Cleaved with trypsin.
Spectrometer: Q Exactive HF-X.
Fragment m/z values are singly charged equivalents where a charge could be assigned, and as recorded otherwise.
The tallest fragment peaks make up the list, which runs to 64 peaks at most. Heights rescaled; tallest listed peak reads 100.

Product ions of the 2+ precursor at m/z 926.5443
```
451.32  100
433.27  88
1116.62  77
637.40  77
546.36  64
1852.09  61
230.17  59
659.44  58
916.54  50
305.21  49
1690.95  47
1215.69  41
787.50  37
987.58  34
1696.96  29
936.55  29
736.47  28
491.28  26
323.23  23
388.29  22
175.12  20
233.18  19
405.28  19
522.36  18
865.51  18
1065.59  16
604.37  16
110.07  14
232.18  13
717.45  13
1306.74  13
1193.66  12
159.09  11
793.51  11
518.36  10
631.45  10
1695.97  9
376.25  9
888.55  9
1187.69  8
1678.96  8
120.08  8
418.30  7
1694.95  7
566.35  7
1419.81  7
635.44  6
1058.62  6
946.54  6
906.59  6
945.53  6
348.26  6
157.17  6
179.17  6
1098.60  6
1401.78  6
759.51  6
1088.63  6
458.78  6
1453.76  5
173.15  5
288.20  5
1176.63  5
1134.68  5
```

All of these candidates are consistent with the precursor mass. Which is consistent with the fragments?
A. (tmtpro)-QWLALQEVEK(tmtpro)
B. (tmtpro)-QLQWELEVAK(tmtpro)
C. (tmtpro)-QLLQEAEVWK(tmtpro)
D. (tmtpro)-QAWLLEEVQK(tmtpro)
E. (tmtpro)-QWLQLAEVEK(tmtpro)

C, which is (tmtpro)-QLLQEAEVWK(tmtpro).

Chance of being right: 99%
Peak identities: [(451.32, "y1+"), (433.27, "b1+"), (1116.62, "b7+"), (637.40, "y2+"), (546.36, "b2+"), (1852.09, "prec+"), (659.44, "b3+"), (916.54, "b5+"), (305.21, "intact tag"), (1215.69, "b8+"), (787.50, "b4+"), (987.58, "b6+"), (936.55, "y5+"), (736.47, "y3+"), (405.28, "a1+"), (865.51, "y4+"), (1065.59, "y6+"), (1306.74, "y8+"), (1193.66, "y7+"), (159.09, "immonium W"), (518.36, "a2+"), (631.45, "a3+"), (888.55, "a5+"), (1187.69, "a8+"), (1419.81, "y9+"), (1401.78, "b9+"), (759.51, "a4+"), (1088.63, "a7+"), (1176.63, "y7-NH3+")]